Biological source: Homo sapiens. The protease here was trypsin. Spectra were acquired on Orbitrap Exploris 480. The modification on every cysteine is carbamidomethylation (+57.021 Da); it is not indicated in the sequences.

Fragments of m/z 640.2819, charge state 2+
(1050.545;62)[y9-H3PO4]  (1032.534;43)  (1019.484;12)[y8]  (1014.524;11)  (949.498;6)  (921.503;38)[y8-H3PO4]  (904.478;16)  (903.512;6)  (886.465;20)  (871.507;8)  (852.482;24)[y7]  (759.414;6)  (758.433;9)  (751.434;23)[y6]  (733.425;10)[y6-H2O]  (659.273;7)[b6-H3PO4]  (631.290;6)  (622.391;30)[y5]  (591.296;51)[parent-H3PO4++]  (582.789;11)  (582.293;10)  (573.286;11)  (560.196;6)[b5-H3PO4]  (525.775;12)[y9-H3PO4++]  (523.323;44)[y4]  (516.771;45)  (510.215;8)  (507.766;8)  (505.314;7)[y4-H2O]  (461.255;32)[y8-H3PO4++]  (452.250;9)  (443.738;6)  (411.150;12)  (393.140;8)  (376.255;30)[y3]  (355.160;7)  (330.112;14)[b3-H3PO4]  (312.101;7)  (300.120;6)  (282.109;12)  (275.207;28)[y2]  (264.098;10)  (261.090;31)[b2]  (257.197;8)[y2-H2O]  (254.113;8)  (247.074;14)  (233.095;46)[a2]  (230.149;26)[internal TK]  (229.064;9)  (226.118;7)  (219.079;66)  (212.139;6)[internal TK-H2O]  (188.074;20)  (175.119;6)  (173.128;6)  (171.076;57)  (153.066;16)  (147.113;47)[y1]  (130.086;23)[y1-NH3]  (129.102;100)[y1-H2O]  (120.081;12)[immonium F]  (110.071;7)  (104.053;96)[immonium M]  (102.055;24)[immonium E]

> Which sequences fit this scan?
MES(ph)TEVFTKK
Confidence: high
Lower-ranked matches: none found

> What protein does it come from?
Alpha-S2-casein (CSN1S2, P02663, Bos taurus), residues 156 to 165.

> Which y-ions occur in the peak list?
y1, y2, y3, y4, y5, y6, y7 and y8.

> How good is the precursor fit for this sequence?
The theoretical m/z is 640.2856, which gives an error of -5.8 ppm.